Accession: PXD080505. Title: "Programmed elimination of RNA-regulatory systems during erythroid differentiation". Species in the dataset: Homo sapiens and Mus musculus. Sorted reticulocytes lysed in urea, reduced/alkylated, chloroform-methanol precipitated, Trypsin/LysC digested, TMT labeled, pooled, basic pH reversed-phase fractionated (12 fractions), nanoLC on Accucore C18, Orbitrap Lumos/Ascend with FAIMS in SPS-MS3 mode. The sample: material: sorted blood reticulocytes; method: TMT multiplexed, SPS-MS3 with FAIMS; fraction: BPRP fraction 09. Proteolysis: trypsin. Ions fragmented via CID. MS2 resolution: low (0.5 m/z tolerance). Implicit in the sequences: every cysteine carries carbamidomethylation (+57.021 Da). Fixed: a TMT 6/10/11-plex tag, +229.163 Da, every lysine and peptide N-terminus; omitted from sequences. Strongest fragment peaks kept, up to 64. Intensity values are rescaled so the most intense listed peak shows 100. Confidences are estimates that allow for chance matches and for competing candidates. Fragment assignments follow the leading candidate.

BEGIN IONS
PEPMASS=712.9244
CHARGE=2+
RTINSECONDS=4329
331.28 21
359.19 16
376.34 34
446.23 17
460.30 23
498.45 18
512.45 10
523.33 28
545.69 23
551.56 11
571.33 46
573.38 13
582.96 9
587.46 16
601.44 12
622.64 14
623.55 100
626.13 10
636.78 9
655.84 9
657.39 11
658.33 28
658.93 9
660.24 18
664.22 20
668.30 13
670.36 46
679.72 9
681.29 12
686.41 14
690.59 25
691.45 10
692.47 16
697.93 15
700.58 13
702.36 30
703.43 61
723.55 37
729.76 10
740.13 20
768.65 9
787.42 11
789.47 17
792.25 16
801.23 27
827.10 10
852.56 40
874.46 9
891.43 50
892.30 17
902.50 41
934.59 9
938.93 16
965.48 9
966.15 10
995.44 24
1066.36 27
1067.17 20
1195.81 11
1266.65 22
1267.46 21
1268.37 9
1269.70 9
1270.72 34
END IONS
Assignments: 376.34 is y_1, 523.33 is y_2, 723.55 is y_4, 852.56 is y_5, 965.48 is y_6, 359.19 is b_1, 460.30 is b_2, 573.38 is b_3, 702.36 is b_4, 789.47 is b_5, 902.50 is b_6, 331.28 is a_1, 703.43 is parent-H2O²⁺
Match: ETIESLFK (90%); or ETIESIFK (10%)
I/L variants: identical fragment masses.
Modifications: only the fixed ones
Formula: C60[13C]8H111N11[15N]2O19
Precursor mass error: +1.0 ppm
Matched intensity: 28%
Bond coverage: 7 of 7
Precursor neutral mass: 1423.834 Da
Order not fixed by the main ion series: none